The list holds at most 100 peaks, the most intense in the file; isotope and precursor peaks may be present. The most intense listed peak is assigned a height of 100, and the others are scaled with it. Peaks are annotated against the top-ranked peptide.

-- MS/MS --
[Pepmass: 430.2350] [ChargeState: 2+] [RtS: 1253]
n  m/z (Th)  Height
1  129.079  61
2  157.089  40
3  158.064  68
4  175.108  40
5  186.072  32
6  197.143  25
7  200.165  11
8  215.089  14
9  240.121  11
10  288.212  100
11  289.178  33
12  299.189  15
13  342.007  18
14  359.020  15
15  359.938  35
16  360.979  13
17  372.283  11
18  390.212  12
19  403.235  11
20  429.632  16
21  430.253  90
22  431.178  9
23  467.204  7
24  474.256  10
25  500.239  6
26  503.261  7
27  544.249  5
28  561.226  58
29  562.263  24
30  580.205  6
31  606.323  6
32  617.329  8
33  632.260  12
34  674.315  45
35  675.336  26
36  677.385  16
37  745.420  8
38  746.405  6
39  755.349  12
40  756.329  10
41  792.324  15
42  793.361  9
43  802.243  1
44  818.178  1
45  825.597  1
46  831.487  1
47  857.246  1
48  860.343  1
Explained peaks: 288.21: y2 +LR; 403.24: y3 +D; 474.26: y4 +A; 745.42: y7 +ALS
Rank 1: NALSADLR
How sure: 90%
Close rivals: none found
Mods: none
Calculated mass: 858.4559 Da
Cleavages seen: 4 of 7
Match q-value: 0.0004
Neutral mass: 858.455 Da

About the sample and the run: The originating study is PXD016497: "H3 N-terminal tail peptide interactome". Sampled organism(s): Xenopus laevis. The sample: material: egg extract; extract: biotinylated H3.3 N-terminal tail peptide pull-down, streptavidin beads. Protein cleavage by trypsin. Tandem mass spectra were obtained on Orbitrap Fusion by means of HCD fragmentation.